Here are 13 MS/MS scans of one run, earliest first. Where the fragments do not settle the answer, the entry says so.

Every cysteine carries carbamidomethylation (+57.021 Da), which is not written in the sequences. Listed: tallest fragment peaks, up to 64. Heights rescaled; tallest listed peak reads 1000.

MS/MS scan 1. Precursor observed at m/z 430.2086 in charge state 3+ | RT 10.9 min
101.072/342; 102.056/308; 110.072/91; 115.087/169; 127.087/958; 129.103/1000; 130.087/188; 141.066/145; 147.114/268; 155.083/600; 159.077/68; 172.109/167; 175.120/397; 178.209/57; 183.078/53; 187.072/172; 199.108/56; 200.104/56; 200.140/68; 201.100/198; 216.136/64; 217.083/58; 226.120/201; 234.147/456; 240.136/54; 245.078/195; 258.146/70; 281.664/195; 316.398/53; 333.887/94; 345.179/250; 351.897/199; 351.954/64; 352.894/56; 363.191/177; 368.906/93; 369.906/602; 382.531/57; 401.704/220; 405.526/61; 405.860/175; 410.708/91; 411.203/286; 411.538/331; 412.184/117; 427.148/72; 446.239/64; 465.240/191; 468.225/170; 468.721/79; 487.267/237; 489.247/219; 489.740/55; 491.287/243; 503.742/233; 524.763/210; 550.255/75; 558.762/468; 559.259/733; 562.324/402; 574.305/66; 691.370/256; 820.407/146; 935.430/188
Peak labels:
imm. Q: 101.072
imm. E: 102.056
a2: 127.087
y1-H2O: 129.103
y1-NH3: 130.087
y1: 147.114
b2: 155.083
internal-AD-CO: 159.077
internal-QA-CO: 172.109
internal-AD: 187.072
internal-QA: 200.104
internal-AK: 200.140
y2-H2O: 216.136
internal-ES: 217.083
internal-PQ: 226.120
y2: 234.147
internal-KE-H2O: 240.136
internal-DE: 245.078
internal-KE: 258.146
y5(2+): 281.664
y3-H2O: 345.179
y3: 363.191
y7-H2O(2+): 401.704
y7(2+): 410.708
y11(3+): 411.203
y11(3+) 13C: 411.538
internal-PQAD: 412.184
y8(2+): 468.225
y8(2+) 13C: 468.721
y4: 491.287
y9(2+): 503.742
y10-H2O(2+): 558.762
y10-NH3(2+): 559.259
y5: 562.324
y6: 691.370
y7: 820.407
y8: 935.430
Shortlist:
1. GPQADEEAKESK (firm, 99%)
Elemental formula: C52H85N15O23; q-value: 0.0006; Measured neutral mass: 1287.604 Da

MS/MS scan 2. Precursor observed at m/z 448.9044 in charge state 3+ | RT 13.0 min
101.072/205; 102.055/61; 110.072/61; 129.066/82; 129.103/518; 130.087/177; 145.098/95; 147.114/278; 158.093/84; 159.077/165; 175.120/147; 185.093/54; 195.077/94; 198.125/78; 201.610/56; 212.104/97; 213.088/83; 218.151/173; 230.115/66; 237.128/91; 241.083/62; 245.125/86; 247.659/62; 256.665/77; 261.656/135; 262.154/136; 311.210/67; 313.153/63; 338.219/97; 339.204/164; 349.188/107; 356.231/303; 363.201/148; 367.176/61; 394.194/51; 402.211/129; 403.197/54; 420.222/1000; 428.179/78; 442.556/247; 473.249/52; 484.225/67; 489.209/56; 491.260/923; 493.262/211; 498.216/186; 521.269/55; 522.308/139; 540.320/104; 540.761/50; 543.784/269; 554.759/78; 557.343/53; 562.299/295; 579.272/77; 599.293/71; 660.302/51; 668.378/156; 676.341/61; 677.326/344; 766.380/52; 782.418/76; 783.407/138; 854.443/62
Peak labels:
imm. Q: 101.072
internal-AG: 129.066
y1-NH3: 158.093
internal-GT: 159.077
y1: 175.120
internal-PS: 185.093
y4-H2O(2+): 201.610
internal-NP: 212.104
internal-AGT: 230.115
y5-H2O(2+): 237.128
y2-NH3: 245.125
b5-H2O(2+): 261.656
y2: 262.154
internal-PSQ: 313.153
b3-H2O: 338.219
b3-NH3: 339.204
b3: 356.231
y3: 363.201
y8-H2O(2+): 394.194
y4-H2O: 402.211
y8(2+): 403.197
y4: 420.222
internal-PSQN[Deamidated]: 428.179
y5-H2O: 473.249
y5: 491.260
b5-H2O: 522.308
b5: 540.320
y6: 562.299
y7-NH3: 660.302
b6: 668.378
y7: 677.326
b7-NH3: 766.380
b7: 783.407
b8: 854.443
Shortlist:
1. KLNPSQN[Deamidated]AAGTSR (firm, 98%)
Elemental formula: C54H93N19O21; Measured neutral mass: 1343.691 Da

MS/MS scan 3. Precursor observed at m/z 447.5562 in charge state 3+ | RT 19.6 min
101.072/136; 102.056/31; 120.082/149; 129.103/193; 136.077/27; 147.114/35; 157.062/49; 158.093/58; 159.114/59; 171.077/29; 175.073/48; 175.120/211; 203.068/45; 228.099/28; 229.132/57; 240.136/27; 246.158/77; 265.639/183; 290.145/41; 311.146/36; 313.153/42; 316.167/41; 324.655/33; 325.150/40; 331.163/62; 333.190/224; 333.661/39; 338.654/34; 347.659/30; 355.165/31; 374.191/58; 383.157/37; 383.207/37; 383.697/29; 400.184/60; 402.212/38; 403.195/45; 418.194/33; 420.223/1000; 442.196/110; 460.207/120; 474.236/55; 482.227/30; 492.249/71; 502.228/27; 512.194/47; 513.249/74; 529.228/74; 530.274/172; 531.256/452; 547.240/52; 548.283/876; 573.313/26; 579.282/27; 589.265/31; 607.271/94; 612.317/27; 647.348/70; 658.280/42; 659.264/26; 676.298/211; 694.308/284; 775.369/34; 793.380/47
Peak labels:
imm. Q: 101.072
imm. E: 102.056
imm. F: 120.082
y1-NH3: 158.093
a2: 175.073
y1: 175.120
b2: 203.068
y2-NH3: 229.132
y2: 246.158
y5-H2O(2+): 265.639
b3-H2O: 313.153
y3-NH3: 316.167
b3: 331.163
y3: 333.190
b6-H2O(2+): 338.654
b6(2+): 347.659
y4-H2O: 402.212
y4-NH3: 403.195
y4: 420.223
b4-H2O: 442.196
b4: 460.207
internal-KEFS: 492.249
y5-H2O: 530.274
y5-NH3: 531.256
y5: 548.283
a5: 579.282
b5-H2O: 589.265
b5: 607.271
y6: 647.348
b6-H2O: 676.298
b6: 694.308
b7-H2O: 775.369
b7: 793.380
Shortlist:
1. SDKEFSVQSSAR (firm, 99%)
Elemental formula: C55H89N17O22; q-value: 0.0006; Measured neutral mass: 1339.647 Da

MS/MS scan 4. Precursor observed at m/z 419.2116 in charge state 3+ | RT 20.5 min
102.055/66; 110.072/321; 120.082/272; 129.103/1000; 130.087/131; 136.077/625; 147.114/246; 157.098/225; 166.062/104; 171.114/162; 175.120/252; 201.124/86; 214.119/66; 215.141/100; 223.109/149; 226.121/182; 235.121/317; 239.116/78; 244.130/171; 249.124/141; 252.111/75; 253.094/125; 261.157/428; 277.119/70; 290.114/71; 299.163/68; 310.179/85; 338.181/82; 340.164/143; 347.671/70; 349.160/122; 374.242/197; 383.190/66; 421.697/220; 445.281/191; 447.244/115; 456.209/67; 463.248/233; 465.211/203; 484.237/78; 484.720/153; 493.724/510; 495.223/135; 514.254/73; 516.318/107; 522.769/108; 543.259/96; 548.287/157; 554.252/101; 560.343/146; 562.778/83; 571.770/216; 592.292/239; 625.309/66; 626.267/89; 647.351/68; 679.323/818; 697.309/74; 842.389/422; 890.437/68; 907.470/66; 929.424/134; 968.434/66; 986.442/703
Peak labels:
imm. E: 102.055
internal-GV-CO: 129.103
imm. Y: 136.077
internal-GV: 157.098
b2: 171.114
y1: 175.120
internal-GVG: 214.119
internal-VGS-H2O: 226.121
internal-VGS: 244.130
y5(2+): 340.164
y6(2+): 421.697
y7-H2O(2+): 456.209
y3: 463.248
y7(2+): 465.211
y8-H2O(2+): 484.720
y8(2+): 493.724
y9(2+): 543.259
y10(2+): 571.770
y4: 592.292
y5: 679.323
y6: 842.389
y7: 929.424
y8-H2O: 968.434
y8: 986.442
Shortlist:
1. IGVGSYSECKR (firm, 99%)
Elemental formula: C52H86N16O18S; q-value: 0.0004; Measured neutral mass: 1254.613 Da

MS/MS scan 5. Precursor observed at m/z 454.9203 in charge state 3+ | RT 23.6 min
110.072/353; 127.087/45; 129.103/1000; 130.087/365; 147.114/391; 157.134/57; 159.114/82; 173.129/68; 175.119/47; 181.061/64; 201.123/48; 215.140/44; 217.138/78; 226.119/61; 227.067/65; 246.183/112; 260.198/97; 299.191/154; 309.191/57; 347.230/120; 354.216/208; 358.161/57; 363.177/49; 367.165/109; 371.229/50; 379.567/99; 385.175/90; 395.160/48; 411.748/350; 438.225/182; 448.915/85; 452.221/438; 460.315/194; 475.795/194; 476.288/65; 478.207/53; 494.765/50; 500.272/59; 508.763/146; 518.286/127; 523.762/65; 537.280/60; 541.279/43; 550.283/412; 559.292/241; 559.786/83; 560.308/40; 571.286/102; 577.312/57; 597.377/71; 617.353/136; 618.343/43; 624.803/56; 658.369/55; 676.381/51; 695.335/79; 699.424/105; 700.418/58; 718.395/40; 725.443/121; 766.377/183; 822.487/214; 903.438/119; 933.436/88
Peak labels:
imm. H: 110.072
y1-H2O: 129.103
y1-NH3: 130.087
y1: 147.114
internal-TV-CO: 173.129
internal-TV: 201.123
internal-LT: 215.140
internal-PGA: 226.119
b2: 227.067
y2: 246.183
y5(2+): 299.191
y3: 347.230
y7-H2O(2+): 354.216
internal-PGAH: 363.177
y11(3+): 379.567
b4-H2O: 395.160
y8(2+): 411.748
p-H2O(3+): 448.915
b9(2+): 452.221
y4: 460.315
y9(2+): 475.795
b10(2+): 508.763
b11-H2O(2+): 550.283
b11(2+): 559.292
b11(2+) 13C: 559.786
internal-PGAHLT: 577.312
y5: 597.377
y12(2+): 617.353
b7: 695.335
y7: 725.443
b8: 766.377
y8: 822.487
b9: 903.438
Shortlist:
1. ED[Dehydrated]SVKPGAHLTVK (tentative, 55%)
2. EDS[Dehydrated]VKPGAHLTVK (speculative, 30%)
Measured neutral mass: 1361.739 Da

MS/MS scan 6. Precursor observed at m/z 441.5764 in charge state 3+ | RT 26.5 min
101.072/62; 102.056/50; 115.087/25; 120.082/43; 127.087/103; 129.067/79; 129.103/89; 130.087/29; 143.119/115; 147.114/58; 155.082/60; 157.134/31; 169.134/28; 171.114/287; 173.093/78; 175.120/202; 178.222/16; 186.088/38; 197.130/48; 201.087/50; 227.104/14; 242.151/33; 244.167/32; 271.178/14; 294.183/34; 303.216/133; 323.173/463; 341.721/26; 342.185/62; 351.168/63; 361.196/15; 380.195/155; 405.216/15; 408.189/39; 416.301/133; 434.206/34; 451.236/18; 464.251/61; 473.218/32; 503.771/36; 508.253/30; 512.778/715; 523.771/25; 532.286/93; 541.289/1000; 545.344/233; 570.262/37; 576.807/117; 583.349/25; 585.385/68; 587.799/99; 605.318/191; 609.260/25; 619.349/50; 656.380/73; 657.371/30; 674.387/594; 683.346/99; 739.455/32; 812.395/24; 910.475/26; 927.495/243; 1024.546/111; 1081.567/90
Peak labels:
internal-GA-CO: 101.072
imm. E: 102.056
internal-GP-CO: 127.087
internal-GA: 129.067
a2: 143.119
internal-GP: 155.082
b2: 171.114
y1: 175.120
internal-GAG: 186.088
b3: 242.151
y2: 303.216
internal-PD[Dehydrated]GV: 351.168
y10(3+): 361.196
y3: 416.301
y8(2+): 464.251
y9-H2O(2+): 503.771
y9(2+): 512.778
y10-H2O(2+): 532.286
y10(2+): 541.289
y4: 545.344
y11(2+): 576.807
y12(2+): 605.318
internal-PD[Dehydrated]GVEE: 609.260
y5-H2O: 656.380
y5: 674.387
y8-NH3: 910.475
y8: 927.495
y9: 1024.546
y10: 1081.567
Shortlist:
1. LGAGPD[Dehydrated]GVEEIKR (good, 85%)
Elemental formula: C57H95N17O19; Measured neutral mass: 1321.707 Da

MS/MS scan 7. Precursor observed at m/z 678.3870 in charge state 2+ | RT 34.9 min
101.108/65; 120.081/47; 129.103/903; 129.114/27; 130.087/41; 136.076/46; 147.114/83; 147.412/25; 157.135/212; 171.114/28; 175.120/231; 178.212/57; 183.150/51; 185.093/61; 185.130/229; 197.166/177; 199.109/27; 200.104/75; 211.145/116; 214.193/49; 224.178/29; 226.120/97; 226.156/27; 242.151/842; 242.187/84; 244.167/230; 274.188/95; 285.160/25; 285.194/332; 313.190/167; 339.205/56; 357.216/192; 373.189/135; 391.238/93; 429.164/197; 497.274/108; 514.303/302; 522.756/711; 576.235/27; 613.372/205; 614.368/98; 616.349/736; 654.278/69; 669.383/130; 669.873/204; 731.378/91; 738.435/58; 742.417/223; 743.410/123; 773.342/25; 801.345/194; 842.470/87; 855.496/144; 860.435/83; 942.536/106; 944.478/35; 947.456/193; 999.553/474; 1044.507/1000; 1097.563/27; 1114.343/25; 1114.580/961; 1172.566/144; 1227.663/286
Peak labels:
a1: 101.108
imm. R: 129.114
y1: 175.120
a2: 214.193
b2-H2O: 224.178
b2: 242.187
b3-H2O: 339.205
b3: 357.216
y4-NH3: 497.274
y4: 514.303
y5: 613.372
y5 13C: 614.368
p-H2O(2+): 669.383
p-NH3(2+): 669.873
y6: 742.417
y6 13C: 743.410
b8: 842.470
y7: 855.496
y8: 942.536
y9: 999.553
y10-NH3: 1097.563
y10: 1114.580
y11: 1227.663
Shortlist:
1. KIDGSLEVPLER (firm, 99%)
Elemental formula: C59H102N16O20; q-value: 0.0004; Measured neutral mass: 1354.759 Da

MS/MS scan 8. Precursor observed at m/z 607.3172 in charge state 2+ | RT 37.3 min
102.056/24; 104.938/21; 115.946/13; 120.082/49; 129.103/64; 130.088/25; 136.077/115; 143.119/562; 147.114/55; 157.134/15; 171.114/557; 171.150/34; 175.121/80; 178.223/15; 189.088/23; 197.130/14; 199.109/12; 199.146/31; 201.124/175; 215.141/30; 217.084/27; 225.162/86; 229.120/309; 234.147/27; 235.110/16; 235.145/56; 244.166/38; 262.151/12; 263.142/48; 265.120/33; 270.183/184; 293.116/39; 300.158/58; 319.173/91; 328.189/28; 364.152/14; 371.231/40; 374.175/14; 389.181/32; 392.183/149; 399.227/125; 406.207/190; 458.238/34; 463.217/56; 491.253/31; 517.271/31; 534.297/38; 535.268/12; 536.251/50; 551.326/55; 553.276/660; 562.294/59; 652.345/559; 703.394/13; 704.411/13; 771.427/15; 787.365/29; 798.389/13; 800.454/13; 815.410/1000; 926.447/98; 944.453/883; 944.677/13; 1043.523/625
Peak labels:
imm. E: 102.056
imm. F: 120.082
imm. Y: 136.077
a2: 143.119
b2: 171.114
internal-VV-CO: 171.150
y1: 175.121
internal-VV: 199.146
internal-VE-CO: 201.124
internal-VE: 229.120
internal-FS: 235.110
internal-YV-CO: 235.145
y2: 262.151
internal-YV: 263.142
internal-EY-CO: 265.120
b3: 270.183
internal-EY: 293.116
y3: 319.173
internal-VVE: 328.189
a4: 371.231
internal-VEY-H2O: 374.175
y4-NH3: 389.181
internal-VEY: 392.183
b4: 399.227
y4: 406.207
internal-VVEY: 491.253
a5: 534.297
y5-H2O: 535.268
y5-NH3: 536.251
y5: 553.276
b5: 562.294
y6: 652.345
y7-NH3: 798.389
y7: 815.410
y8-H2O: 926.447
y8: 944.453
y9: 1043.523
Shortlist:
1. AVVEYVFSGSR (firm, 99%)
Elemental formula: C55H84N14O17; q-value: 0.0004; Measured neutral mass: 1212.620 Da

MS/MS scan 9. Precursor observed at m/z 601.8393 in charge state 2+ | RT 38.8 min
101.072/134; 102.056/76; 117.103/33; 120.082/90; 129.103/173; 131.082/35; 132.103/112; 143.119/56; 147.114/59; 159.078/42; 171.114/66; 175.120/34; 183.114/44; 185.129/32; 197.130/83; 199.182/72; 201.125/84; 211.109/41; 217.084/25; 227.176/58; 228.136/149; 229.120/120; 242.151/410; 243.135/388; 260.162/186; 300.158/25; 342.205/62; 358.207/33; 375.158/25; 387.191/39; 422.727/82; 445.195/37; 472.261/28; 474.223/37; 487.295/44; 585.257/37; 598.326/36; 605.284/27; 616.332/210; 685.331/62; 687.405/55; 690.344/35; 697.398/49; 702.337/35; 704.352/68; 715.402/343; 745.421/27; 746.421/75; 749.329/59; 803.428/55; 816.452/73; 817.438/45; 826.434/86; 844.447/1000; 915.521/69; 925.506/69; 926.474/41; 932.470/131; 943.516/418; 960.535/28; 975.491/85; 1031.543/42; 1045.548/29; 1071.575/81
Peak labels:
imm. Q: 101.072
imm. E: 102.056
internal-SA-CO: 131.082
y1: 132.103
internal-SA: 159.078
internal-LS-H2O: 183.114
internal-LS: 201.125
internal-EV-H2O: 211.109
internal-SE: 217.084
internal-VQ: 228.136
internal-EV: 229.120
y2-H2O: 242.151
y2-NH3: 243.135
y2: 260.162
b6-NH3(2+): 300.158
y3-NH3: 342.205
b7(2+): 358.207
internal-SASE: 375.158
internal-ASEV: 387.191
b8(2+): 422.727
internal-SEVE: 445.195
b9(2+): 472.261
b5: 487.295
b6-H2O: 598.326
b6: 616.332
a7: 687.405
b7-H2O: 697.398
b7: 715.402
y7: 803.428
a8: 816.452
b8-H2O: 826.434
b8: 844.447
a9: 915.521
b9-H2O: 925.506
b9: 943.516
b10: 1071.575
Shortlist:
1. KLSASEVEVQL (firm, 99%)
Elemental formula: C52H91N13O19; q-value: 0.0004; Measured neutral mass: 1201.664 Da

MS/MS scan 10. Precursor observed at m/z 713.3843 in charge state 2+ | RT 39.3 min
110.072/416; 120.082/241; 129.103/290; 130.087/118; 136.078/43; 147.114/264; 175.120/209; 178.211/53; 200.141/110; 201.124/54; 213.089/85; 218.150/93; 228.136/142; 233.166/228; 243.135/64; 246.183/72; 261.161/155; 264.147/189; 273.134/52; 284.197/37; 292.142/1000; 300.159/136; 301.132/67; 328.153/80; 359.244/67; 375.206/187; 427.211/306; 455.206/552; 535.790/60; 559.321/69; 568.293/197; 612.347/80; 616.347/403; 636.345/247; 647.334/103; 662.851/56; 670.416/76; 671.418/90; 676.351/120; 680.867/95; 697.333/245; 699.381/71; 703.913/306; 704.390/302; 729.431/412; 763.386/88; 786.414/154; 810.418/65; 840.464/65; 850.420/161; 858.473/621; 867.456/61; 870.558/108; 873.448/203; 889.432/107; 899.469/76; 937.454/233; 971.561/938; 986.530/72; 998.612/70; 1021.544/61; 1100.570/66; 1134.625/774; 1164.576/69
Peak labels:
imm. H: 110.072
imm. Y: 136.078
y1: 175.120
internal-LE: 243.135
a3: 264.147
internal-HY-CO: 273.134
b3: 292.142
internal-ELG: 300.159
internal-HY: 301.132
y3: 359.244
a4: 427.211
b4: 455.206
y5: 559.321
b5: 568.293
y6: 616.347
y11(2+): 636.345
b6: 697.333
y7: 729.431
b7: 810.418
y8-H2O: 840.464
y8: 858.473
y9: 971.561
y10: 1134.625
Shortlist:
1. [Delta:H(2)C(2)]-AGHYLELGAEIAR (good, 85%)
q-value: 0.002; Measured neutral mass: 1424.754 Da

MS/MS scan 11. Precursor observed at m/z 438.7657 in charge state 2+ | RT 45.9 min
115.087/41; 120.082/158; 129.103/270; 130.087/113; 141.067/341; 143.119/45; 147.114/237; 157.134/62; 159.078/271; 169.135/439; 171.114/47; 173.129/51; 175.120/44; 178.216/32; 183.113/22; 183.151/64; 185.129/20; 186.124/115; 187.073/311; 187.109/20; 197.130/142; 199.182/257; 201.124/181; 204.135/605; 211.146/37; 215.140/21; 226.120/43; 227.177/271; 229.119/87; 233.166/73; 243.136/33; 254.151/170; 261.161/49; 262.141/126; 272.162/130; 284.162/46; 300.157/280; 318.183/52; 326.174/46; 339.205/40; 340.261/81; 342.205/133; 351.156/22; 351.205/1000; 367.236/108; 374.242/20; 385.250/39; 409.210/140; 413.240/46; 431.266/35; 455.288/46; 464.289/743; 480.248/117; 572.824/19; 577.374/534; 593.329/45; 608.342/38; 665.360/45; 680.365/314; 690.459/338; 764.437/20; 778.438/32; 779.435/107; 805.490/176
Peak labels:
imm. F: 120.082
y1-H2O: 129.103
y1-NH3: 130.087
y1: 147.114
a2: 159.078
y2-H2O: 186.124
b2: 187.073
y2-NH3: 187.109
internal-LL-CO: 199.182
internal-DL-CO: 201.124
y2: 204.135
internal-LL: 227.177
internal-DL: 229.119
internal-IF-CO: 233.166
internal-IF: 261.161
a3: 272.162
b3: 300.157
internal-IFG: 318.183
internal-LLI: 340.261
internal-DLL: 342.205
y3: 351.205
internal-LIF: 374.242
a4: 385.250
b4: 413.240
internal-LIFG: 431.266
internal-DLLI: 455.288
y4: 464.289
y5: 577.374
y6: 690.459
y7: 805.490
Shortlist:
1. ADLLIFGK (firm, 99%)
Elemental formula: C42H69N9O11; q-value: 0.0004; Measured neutral mass: 875.517 Da

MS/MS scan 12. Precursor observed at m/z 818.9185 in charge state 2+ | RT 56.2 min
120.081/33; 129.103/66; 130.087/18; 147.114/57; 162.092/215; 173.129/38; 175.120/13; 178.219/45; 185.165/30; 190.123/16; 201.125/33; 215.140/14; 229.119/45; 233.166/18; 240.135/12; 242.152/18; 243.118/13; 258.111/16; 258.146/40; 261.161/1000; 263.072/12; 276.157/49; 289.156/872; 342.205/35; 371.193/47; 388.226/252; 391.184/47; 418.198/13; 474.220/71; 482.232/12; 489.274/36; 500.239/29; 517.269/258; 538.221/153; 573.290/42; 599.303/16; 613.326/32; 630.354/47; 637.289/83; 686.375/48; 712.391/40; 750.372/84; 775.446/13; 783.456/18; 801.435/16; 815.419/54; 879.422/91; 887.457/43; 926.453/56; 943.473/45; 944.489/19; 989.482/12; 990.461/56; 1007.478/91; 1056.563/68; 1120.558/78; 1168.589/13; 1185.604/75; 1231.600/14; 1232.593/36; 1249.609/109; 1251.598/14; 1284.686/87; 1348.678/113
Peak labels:
y1-H2O: 129.103
y1-NH3: 130.087
y1: 147.114
internal-VE-CO: 201.125
internal-VE: 229.119
internal-LQ: 242.152
internal-QE: 258.111
y2-H2O: 258.146
a2: 261.161
internal-M[Oxidation]D: 263.072
y2: 276.157
b2: 289.156
internal-VEL: 342.205
internal-ELQ: 371.193
b3: 388.226
y3: 391.184
y4-CH4SO: 474.220
a4: 489.274
internal-ELQE: 500.239
b4: 517.269
y4: 538.221
y5-CH4SO: 573.290
b5: 630.354
y5: 637.289
y6-CH4SO: 686.375
y6: 750.372
y7-CH4SO: 815.419
y7: 879.422
b7: 887.457
y8-CH4SO: 943.473
y8-CH4SO 13C: 944.489
y8: 1007.478
y9-CH4SO: 1056.563
y9: 1120.558
y10-CH4SO: 1185.604
y10-H2O: 1231.600
y10: 1249.609
y11-CH4SO: 1284.686
y11: 1348.678
Shortlist:
1. [Delta:H(2)C(2)]-VYVELQELVM[Oxidation]DEK (fair, 80%)
Measured neutral mass: 1635.822 Da

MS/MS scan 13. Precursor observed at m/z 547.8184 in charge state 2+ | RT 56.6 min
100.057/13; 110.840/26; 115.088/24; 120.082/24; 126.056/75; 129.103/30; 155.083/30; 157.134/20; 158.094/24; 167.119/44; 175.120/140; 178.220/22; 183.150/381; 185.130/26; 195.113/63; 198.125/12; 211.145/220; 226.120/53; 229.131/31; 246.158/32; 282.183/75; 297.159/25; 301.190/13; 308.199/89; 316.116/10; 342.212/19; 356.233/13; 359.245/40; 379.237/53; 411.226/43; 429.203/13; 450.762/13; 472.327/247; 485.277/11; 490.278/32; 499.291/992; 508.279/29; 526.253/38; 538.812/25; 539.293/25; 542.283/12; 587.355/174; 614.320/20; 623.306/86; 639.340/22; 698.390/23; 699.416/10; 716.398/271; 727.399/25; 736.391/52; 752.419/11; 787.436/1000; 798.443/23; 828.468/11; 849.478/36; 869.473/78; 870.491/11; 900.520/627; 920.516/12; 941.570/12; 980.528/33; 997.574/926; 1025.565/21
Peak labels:
internal-LA-CO: 157.134
y1-NH3: 158.094
a2: 167.119
y1: 175.120
internal-PL-CO: 183.150
internal-LA: 185.130
b2: 195.113
internal-PL: 211.145
y2-NH3: 229.131
y2: 246.158
internal-PLA: 282.183
b3: 308.199
internal-AED: 316.116
y3-NH3: 342.212
y3: 359.245
b4: 379.237
internal-PLAE: 411.226
internal-LAED: 429.203
y8(2+): 450.762
y4: 472.327
y9(2+): 499.291
b5: 508.279
internal-PLAED: 526.253
p-H2O(2+): 538.812
y5: 587.355
b6: 623.306
internal-PLAEDL: 639.340
y6-H2O: 698.390
y6: 716.398
b7: 736.391
y7: 787.436
b8: 849.478
y8: 900.520
b9: 920.516
y9: 997.574
Shortlist:
1. PPLAEDLLAR (firm, 99%)
Elemental formula: C49H83N13O15; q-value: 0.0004; Measured neutral mass: 1093.622 Da

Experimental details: Experimental condition: run type: standard; material: synthetic tryptic peptide pool. The measurements used Orbitrap Fusion ETD as the mass spectrometer and HCD for fragmentation. Source: synthetic peptides.